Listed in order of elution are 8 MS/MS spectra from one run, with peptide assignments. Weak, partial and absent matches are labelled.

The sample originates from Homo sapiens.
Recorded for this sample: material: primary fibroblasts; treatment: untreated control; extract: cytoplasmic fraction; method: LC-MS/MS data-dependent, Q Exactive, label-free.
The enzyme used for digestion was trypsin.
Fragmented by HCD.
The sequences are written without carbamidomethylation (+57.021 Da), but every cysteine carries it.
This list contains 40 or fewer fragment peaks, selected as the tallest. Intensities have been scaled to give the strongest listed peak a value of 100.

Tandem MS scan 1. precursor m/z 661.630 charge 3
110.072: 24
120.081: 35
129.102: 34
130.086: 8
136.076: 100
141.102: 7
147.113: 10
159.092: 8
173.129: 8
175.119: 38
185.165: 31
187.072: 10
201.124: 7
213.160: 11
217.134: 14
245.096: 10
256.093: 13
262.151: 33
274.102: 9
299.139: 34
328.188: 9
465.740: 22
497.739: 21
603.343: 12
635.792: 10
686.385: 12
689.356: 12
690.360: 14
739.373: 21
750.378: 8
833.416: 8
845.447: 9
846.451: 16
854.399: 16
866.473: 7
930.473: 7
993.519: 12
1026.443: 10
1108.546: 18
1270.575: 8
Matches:
* YYGESLPFGDN[Deamidated]SFKDSR - 90%
Interpreted peaks:
110.072: 24 [?]
120.081: 35 [Imm-F]
129.102: 34 [?]
130.086: 8 [?]
136.076: 100 [Imm-Y]
141.102: 7 [?]
147.113: 10 [?]
159.092: 8 [?]
173.129: 8 [internal SL-28]
175.119: 38 [y1]
185.165: 31 [?]
187.072: 10 [internal GE]
201.124: 7 [internal SL]
213.160: 11 [?]
217.134: 14 [?]
245.096: 10 [?]
256.093: 13 [internal GES-18]
262.151: 33 [y2]
274.102: 9 [internal GES]
299.139: 34 [a2]
328.188: 9 [?]
465.740: 22 [?]
497.739: 21 [?]
603.343: 12 [?]
635.792: 10 [y11^2+]
686.385: 12 [?]
689.356: 12 [?]
690.360: 14 [?]
739.373: 21 [y6]
750.378: 8 [?]
833.416: 8 [?]
845.447: 9 [?]
846.451: 16 [?]
854.399: 16 [y7]
866.473: 7 [?]
930.473: 7 [?]
993.519: 12 [?]
1026.443: 10 [y9]
1108.546: 18 [?]
1270.575: 8 [y11]

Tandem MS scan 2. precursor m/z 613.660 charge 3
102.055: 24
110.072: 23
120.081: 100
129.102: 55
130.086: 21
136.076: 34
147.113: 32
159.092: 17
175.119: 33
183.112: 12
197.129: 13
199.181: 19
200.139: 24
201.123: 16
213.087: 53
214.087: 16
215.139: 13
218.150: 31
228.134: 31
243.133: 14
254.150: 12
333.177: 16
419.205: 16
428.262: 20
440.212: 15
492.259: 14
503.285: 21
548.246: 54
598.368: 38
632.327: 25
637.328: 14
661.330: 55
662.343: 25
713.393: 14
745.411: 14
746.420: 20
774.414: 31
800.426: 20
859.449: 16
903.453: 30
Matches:
* VQANLGAPDINIEGLDAK via the M+1 peak - 85%
Interpreted peaks:
102.055: 24 [Imm-E]
110.072: 23 [?]
120.081: 100 [?]
129.102: 55 [y1-18]
130.086: 21 [y1-17]
136.076: 34 [?]
147.113: 32 [y1]
159.092: 17 [?]
175.119: 33 [?]
183.112: 12 [?]
197.129: 13 [?]
199.181: 19 [?]
200.139: 24 [a2]
201.123: 16 [y2-17]
213.087: 53 [?]
214.087: 16 [?]
215.139: 13 [?]
218.150: 31 [y2]
228.134: 31 [b2]
243.133: 14 [?]
254.150: 12 [?]
333.177: 16 [y3]
419.205: 16 [?]
428.262: 20 [?]
440.212: 15 [internal PDIN]
492.259: 14 [?]
503.285: 21 [y5]
548.246: 54 [?]
598.368: 38 [?]
632.327: 25 [y6]
637.328: 14 [b7-17]
661.330: 55 [?]
662.343: 25 [?]
713.393: 14 [?]
745.411: 14 [y7]
746.420: 20 [y7 isotope]
774.414: 31 [?]
800.426: 20 [?]
859.449: 16 [y8]
903.453: 30 [?]

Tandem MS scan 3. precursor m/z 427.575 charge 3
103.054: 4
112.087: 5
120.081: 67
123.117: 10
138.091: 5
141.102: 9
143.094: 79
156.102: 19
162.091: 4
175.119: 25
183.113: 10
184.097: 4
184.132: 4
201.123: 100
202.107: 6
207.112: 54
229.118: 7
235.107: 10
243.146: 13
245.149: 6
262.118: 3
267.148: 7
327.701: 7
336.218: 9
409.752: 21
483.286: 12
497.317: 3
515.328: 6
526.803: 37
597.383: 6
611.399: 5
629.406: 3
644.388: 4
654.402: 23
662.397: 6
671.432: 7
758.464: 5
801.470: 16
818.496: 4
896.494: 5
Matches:
* DLSFFGGLLRR - 99%
Interpreted peaks:
103.054: 4 [?]
112.087: 5 [Imm-R-17]
120.081: 67 [Imm-F]
123.117: 10 [?]
138.091: 5 [?]
141.102: 9 [?]
143.094: 79 [?]
156.102: 19 [?]
162.091: 4 [?]
175.119: 25 [y1]
183.113: 10 [?]
184.097: 4 [?]
184.132: 4 [?]
201.123: 100 [a2]
202.107: 6 [?]
207.112: 54 [internal SF-28]
229.118: 7 [b2]
235.107: 10 [internal SF]
243.146: 13 [?]
245.149: 6 [?]
262.118: 3 [internal FGG]
267.148: 7 [?]
327.701: 7 [?]
336.218: 9 [y6^2+]
409.752: 21 [y7^2+]
483.286: 12 [y8^2+]
497.317: 3 [?]
515.328: 6 [?]
526.803: 37 [y9^2+]
597.383: 6 [y5-17]
611.399: 5 [?]
629.406: 3 [?]
644.388: 4 [?]
654.402: 23 [y6-17]
662.397: 6 [?]
671.432: 7 [y6]
758.464: 5 [?]
801.470: 16 [y7-17]
818.496: 4 [y7]
896.494: 5 [?]

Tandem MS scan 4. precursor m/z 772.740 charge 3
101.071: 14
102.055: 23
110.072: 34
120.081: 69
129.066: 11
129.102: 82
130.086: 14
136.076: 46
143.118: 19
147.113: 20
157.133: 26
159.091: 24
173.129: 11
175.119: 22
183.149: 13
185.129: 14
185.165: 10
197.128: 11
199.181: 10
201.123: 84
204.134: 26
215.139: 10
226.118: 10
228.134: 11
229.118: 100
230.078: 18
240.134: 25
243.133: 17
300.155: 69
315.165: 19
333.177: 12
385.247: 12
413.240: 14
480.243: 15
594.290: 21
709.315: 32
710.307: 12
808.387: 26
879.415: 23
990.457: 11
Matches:
* VEAILEKVQGLEQAVDNFEGK - 99%
Interpreted peaks:
101.071: 14 [Imm-Q]
102.055: 23 [Imm-E]
110.072: 34 [?]
120.081: 69 [Imm-F]
129.066: 11 [?]
129.102: 82 [y1-18]
130.086: 14 [y1-17]
136.076: 46 [?]
143.118: 19 [?]
147.113: 20 [y1]
157.133: 26 [internal AI-28]
159.091: 24 [?]
173.129: 11 [?]
175.119: 22 [?]
183.149: 13 [?]
185.129: 14 [internal AI]
185.165: 10 [?]
197.128: 11 [?]
199.181: 10 [?]
201.123: 84 [a2]
204.134: 26 [y2]
215.139: 10 [internal LE-28]
226.118: 10 [?]
228.134: 11 [internal VQ]
229.118: 100 [b2]
230.078: 18 [internal DN]
240.134: 25 [?]
243.133: 17 [internal LE]
300.155: 69 [b3]
315.165: 19 [y3-18]
333.177: 12 [y3]
385.247: 12 [a4]
413.240: 14 [b4]
480.243: 15 [y4]
594.290: 21 [y5]
709.315: 32 [y6]
710.307: 12 [?]
808.387: 26 [y7]
879.415: 23 [y8]
990.457: 11 [y9-17]

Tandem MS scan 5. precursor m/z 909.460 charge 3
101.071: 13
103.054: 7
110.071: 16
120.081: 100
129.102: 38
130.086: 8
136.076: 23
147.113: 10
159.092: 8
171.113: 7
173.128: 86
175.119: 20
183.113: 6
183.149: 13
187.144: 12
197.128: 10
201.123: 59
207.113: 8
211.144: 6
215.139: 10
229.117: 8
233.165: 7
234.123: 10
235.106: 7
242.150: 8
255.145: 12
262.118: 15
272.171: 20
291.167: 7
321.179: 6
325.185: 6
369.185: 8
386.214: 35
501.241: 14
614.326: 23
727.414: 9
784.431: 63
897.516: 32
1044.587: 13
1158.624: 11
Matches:
* TVVN[Deamidated]GKECINFASFNFLGLLDNPR - 70%
* TVVNGKECIN[Deamidated]FASFNFLGLLDNPR - 15%
The doubt is over which residue is modified.
Interpreted peaks (first sequence):
101.071: 13 [?]
103.054: 7 [?]
110.071: 16 [?]
120.081: 100 [Imm-F]
129.102: 38 [?]
130.086: 8 [?]
136.076: 23 [?]
147.113: 10 [?]
159.092: 8 [?]
171.113: 7 [internal LG]
173.128: 86 [a2]
175.119: 20 [y1]
183.113: 6 [b2-18]
183.149: 13 [?]
187.144: 12 [?]
197.128: 10 [?]
201.123: 59 [b2]
207.113: 8 [internal SF-28]
211.144: 6 [?]
215.139: 10 [?]
229.117: 8 [internal LD]
233.165: 7 [?]
234.123: 10 [internal NF-28]
235.106: 7 [internal SF]
242.150: 8 [?]
255.145: 12 [y2-17]
262.118: 15 [internal NF]
272.171: 20 [y2]
291.167: 7 [?]
321.179: 6 [?]
325.185: 6 [?]
369.185: 8 [y3-17]
386.214: 35 [y3]
501.241: 14 [y4]
614.326: 23 [y5]
727.414: 9 [y6]
784.431: 63 [y7]
897.516: 32 [y8]
1044.587: 13 [y9]
1158.624: 11 [y10]

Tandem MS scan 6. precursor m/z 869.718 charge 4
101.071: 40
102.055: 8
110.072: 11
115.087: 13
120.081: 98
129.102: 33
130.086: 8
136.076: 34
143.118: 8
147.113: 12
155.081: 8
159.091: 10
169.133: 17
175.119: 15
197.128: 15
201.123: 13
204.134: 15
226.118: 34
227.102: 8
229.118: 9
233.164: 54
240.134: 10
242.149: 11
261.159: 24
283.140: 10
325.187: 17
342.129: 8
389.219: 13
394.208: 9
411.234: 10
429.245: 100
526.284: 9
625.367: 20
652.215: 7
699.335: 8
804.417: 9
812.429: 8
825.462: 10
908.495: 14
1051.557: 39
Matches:
* FLQPVQKIDMNLTDLLGELQRDPWPVPQGK - 60%
Interpreted peaks:
101.071: 40 [Imm-Q]
102.055: 8 [Imm-E]
110.072: 11 [?]
115.087: 13 [?]
120.081: 98 [Imm-F]
129.102: 33 [y1-18]
130.086: 8 [y1-17]
136.076: 34 [?]
143.118: 8 [?]
147.113: 12 [y1]
155.081: 8 [?]
159.091: 10 [Imm-W]
169.133: 17 [internal PV-28]
175.119: 15 [?]
197.128: 15 [internal PV]
201.123: 13 [internal ID-28]
204.134: 15 [y2]
226.118: 34 [internal QP]
227.102: 8 [?]
229.118: 9 [internal ID]
233.164: 54 [a2]
240.134: 10 [?]
242.149: 11 [internal LQ]
261.159: 24 [b2]
283.140: 10 [internal PQG]
325.187: 17 [internal QPV]
342.129: 8 [?]
389.219: 13 [b3]
394.208: 9 [?]
411.234: 10 [y4-18]
429.245: 100 [y4]
526.284: 9 [?]
625.367: 20 [y6]
652.215: 7 [?]
699.335: 8 [?]
804.417: 9 [?]
812.429: 8 [?]
825.462: 10 [?]
908.495: 14 [y8]
1051.557: 39 [?]

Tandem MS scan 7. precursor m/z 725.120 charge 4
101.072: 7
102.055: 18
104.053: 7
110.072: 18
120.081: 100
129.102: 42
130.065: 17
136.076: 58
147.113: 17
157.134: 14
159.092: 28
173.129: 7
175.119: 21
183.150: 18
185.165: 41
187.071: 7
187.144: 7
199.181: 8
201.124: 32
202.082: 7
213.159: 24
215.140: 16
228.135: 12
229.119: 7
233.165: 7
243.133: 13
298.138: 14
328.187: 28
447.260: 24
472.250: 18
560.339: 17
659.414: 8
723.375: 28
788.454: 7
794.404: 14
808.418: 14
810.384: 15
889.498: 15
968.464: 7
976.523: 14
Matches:
* LVDISYGGENGFNQAIELSTEVLSNVK via the M+1 peak - 80%
* LVDISYGGEN[Deamidated]GFNQAIELSTEVLSNVK - 5%
Interpreted peaks (first sequence):
101.072: 7 [Imm-Q]
102.055: 18 [Imm-E]
104.053: 7 [?]
110.072: 18 [?]
120.081: 100 [Imm-F]
129.102: 42 [y1-18]
130.065: 17 [?]
136.076: 58 [Imm-Y]
147.113: 17 [y1]
157.134: 14 [?]
159.092: 28 [?]
173.129: 7 [internal IS-28]
175.119: 21 [?]
183.150: 18 [?]
185.165: 41 [a2]
187.071: 7 [internal GE]
187.144: 7 [?]
199.181: 8 [?]
201.124: 32 [internal IS]
202.082: 7 [internal SN]
213.159: 24 [b2]
215.140: 16 [internal IE-28]
228.135: 12 [?]
229.119: 7 [internal DI]
233.165: 7 [?]
243.133: 13 [internal IE]
298.138: 14 [?]
328.187: 28 [b3]
447.260: 24 [y4]
472.250: 18 [?]
560.339: 17 [y5]
659.414: 8 [y6]
723.375: 28 [?]
788.454: 7 [y7]
794.404: 14 [?]
808.418: 14 [?]
810.384: 15 [?]
889.498: 15 [y8]
968.464: 7 [?]
976.523: 14 [y9]

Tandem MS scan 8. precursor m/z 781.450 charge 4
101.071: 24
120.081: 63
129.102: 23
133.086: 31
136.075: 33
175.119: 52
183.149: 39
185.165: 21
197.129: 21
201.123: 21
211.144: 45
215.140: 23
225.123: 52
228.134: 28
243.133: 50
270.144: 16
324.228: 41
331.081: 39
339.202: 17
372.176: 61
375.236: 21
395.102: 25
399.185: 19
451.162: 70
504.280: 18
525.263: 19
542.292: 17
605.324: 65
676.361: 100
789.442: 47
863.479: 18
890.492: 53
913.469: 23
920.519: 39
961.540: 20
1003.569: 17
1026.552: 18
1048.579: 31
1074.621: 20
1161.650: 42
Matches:
* GGISNILEELVVQPLLVSVSALTLATETVR via the M+1 peak - 90%
Interpreted peaks:
101.071: 24 [Imm-Q]
120.081: 63 [?]
129.102: 23 [?]
133.086: 31 [?]
136.075: 33 [?]
175.119: 52 [y1]
183.149: 39 [?]
185.165: 21 [?]
197.129: 21 [?]
201.123: 21 [?]
211.144: 45 [?]
215.140: 23 [?]
225.123: 52 [?]
228.134: 28 [b3]
243.133: 50 [?]
270.144: 16 [?]
324.228: 41 [internal PLL]
331.081: 39 [?]
339.202: 17 [internal QPL]
372.176: 61 [internal LEE]
375.236: 21 [y3]
395.102: 25 [?]
399.185: 19 [?]
451.162: 70 [?]
504.280: 18 [y4]
525.263: 19 [b6-17]
542.292: 17 [b6]
605.324: 65 [y5]
676.361: 100 [y6]
789.442: 47 [y7]
863.479: 18 [?]
890.492: 53 [y8]
913.469: 23 [b9]
920.519: 39 [?]
961.540: 20 [?]
1003.569: 17 [y9]
1026.552: 18 [b10]
1048.579: 31 [?]
1074.621: 20 [y10]
1161.650: 42 [y11]